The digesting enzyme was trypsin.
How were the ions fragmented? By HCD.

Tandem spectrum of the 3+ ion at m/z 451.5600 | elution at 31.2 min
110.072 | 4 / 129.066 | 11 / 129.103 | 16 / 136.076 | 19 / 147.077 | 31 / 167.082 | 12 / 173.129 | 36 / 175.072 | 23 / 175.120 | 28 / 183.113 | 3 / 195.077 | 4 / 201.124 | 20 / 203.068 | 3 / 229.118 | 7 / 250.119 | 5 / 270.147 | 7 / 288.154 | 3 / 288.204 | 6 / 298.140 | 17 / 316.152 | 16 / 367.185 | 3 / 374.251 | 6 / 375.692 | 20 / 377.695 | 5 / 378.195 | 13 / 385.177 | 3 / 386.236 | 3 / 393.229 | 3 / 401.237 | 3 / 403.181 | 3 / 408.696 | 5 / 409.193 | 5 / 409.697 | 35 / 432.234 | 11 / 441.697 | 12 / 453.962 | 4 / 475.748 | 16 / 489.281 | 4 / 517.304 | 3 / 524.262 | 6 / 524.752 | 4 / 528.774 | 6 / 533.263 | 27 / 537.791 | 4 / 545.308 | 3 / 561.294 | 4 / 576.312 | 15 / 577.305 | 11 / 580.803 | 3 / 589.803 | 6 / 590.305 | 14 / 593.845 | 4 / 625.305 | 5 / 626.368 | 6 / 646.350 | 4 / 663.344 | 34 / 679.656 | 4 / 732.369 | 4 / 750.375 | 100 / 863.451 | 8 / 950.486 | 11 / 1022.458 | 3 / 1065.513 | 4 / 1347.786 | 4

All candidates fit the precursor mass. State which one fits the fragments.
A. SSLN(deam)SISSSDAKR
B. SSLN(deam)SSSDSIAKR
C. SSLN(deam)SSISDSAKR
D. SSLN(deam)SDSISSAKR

A; SSLN(deam)SISSSDAKR. b and y ions with a match: 17 for A, 12 for B, 14 for C and 12 for D.

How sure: near certain, 99%
Fragment assignments: 147.077: a2, 173.129: internal SL-CO, 175.072: b2, 175.120: y1, 183.113: internal SL-H2O, 201.124: internal SL, 203.068: internal N(deam)S, 229.118: internal LN(deam), 270.147: b3-H2O, 288.154: b3, 298.140: internal SLN(deam)-H2O, 316.152: internal SLN(deam), 374.251: y3, 375.692: y7^2, 385.177: b4-H2O, 403.181: b4, 432.234: y8^2, 475.748: y9^2, 489.281: y4, 524.262: y10-H2O^2, 524.752: y10-NH3^2, 533.263: y10^2, 576.312: y5, 580.803: y11-H2O^2, 589.803: y11^2, 663.344: y6, 732.369: y7-H2O, 750.375: y7, 863.451: y8, 950.486: y9, 1065.513: y10